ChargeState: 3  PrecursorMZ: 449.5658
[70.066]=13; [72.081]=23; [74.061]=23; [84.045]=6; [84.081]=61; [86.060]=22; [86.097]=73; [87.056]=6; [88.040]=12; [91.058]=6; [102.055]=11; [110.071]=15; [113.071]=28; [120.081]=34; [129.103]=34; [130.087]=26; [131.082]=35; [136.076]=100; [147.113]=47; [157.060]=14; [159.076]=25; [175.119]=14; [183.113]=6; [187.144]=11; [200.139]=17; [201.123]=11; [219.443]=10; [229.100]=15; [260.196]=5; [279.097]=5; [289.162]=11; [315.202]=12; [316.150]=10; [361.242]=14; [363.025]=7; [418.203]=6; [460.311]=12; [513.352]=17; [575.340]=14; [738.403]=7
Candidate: [+42.0106]-DLELVC[+57.0215]N[+0.9840]SILK [firm, 99%]
Mods: acetylation on the N-terminus, carbamidomethylation on C6 and deamidation on N7; Formula: C58H99N13O21S; Calculated mass: 1345.6799 Da; Mass error: -3.2 ppm; Matched intensity: 45%; Measured neutral mass: 1345.676 Da
Fragment matches: immonium V at 72.081, y1++ at 74.061, immonium E-H2O at 84.045, immonium K-NH3 at 84.081, immonium L/I at 86.097, immonium D at 88.040, immonium E at 102.055, y1-H2O at 129.103, y1-NH3 at 130.087, y1 at 147.113, y3++ at 187.144, y2 at 260.196, internal-N[+0.9840]SI at 316.150, y4 at 460.311, y5 at 575.340

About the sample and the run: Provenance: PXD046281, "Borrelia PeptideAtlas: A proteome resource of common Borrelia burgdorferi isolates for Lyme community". The sample was taken from Borreliella burgdorferi. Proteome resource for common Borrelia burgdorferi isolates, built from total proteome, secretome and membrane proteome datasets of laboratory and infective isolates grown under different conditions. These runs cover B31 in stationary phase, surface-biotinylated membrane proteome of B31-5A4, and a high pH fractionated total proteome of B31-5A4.